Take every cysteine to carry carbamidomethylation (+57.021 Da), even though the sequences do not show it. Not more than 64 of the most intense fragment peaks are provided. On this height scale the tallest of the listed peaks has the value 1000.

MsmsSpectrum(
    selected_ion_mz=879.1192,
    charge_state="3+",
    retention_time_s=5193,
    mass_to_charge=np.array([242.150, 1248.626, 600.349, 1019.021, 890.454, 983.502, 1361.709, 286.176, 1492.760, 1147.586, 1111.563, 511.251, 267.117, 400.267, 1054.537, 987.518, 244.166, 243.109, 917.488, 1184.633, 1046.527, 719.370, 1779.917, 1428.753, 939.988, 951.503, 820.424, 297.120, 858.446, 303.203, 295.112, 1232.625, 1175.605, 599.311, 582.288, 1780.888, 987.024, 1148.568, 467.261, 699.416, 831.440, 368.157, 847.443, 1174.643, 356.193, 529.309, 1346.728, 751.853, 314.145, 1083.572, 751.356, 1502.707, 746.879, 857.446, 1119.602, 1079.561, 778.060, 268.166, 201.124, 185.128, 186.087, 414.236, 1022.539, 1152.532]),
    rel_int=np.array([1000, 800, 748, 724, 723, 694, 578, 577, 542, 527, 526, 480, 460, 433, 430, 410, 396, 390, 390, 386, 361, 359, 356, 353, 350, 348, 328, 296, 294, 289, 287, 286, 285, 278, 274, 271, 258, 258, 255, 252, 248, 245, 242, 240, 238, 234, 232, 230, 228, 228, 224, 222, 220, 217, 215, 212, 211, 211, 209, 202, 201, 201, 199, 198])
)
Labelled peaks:
* 244.166 = y2
* 400.267 = y3
* 529.309 = y4
* 600.349 = y5
* 699.416 = y6
* 917.488 = y8
* 1046.527 = y9
* 1147.586 = y10
* 1248.626 = y11
* 1361.709 = y12
* 1492.760 = y13
* 746.879 = y13^2+
* 890.454 = y16^2+
* 939.988 = y17^2+
* 983.502 = y18^2+
* 1019.021 = y19^2+
* 1054.537 = y20^2+
* 1111.563 = y21^2+
* 286.176 = b3
* 414.236 = b4
* 599.311 = b6
* 1184.633 = y11-CH4SO
* 1428.753 = y13-CH4SO
* 951.503 = y18-CH4SO^2+
* 987.024 = y19-CH4SO^2+
* 1022.539 = y20-CH4SO^2+
* 1079.561 = y21-CH4SO^2+
* 268.166 = b3-H2O
* 511.251 = b5-NH3
* 582.288 = b6-NH3
* 185.128 = int. AL
* 186.087 = int. NA
* 201.124 = int. SL
* 242.150 = int. LQ
* 243.109 = int. QN
* 314.145 = int. QNA
* 356.193 = int. LQN
* 987.518 = y19-CH4SO^2+ 13C
Putative peptide: TALQNAASVSSLMLTTEAM(+15.99)VAERPK, probability 99%
Molecular formula: C110H191N31O39S2; Precursor error: +0.0 ppm; Explained intensity: 69%; Backbone bonds with an ion: 18 of 24; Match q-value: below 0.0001; Measured neutral mass: 2634.336 Da

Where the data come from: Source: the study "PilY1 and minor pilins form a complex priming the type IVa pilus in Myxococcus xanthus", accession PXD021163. The sample was prepared from Myxococcus xanthus DK 1622. Conditions of this sample: strain: DK1622 derivative. Enzymatic digestion was performed using trypsin. Instrument of acquisition: Q Exactive.